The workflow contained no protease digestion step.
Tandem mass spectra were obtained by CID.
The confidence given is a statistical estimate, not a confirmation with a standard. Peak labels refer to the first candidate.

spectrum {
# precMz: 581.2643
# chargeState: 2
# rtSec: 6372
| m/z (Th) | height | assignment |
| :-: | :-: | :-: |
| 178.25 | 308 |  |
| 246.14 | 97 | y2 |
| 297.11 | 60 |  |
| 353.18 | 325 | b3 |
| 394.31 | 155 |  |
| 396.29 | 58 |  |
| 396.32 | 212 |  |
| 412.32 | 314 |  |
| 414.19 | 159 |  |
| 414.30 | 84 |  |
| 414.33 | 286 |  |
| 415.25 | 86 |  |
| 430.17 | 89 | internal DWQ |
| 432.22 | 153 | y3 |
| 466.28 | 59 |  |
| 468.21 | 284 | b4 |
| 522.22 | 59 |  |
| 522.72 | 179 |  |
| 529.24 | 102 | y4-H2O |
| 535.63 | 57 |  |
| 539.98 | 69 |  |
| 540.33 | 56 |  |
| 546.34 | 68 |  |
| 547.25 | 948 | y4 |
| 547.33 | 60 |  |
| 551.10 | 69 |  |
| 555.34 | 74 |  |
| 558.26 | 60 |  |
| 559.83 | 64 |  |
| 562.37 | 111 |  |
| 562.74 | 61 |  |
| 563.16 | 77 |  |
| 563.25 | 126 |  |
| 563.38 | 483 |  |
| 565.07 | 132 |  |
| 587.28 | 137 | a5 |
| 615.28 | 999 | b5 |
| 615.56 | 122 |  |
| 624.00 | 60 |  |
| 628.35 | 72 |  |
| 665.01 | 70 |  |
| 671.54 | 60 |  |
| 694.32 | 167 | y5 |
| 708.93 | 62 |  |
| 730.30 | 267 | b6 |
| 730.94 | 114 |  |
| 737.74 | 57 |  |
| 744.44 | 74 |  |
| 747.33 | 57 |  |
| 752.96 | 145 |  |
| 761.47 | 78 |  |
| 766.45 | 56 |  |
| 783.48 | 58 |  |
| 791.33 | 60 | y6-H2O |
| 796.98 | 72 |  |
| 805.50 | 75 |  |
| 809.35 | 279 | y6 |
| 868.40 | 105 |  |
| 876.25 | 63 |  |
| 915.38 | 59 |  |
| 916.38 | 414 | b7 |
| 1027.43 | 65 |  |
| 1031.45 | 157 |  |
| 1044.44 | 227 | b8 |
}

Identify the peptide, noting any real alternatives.
[Gln->pyro-Glu]-QLQDFDWQV, confident, 99%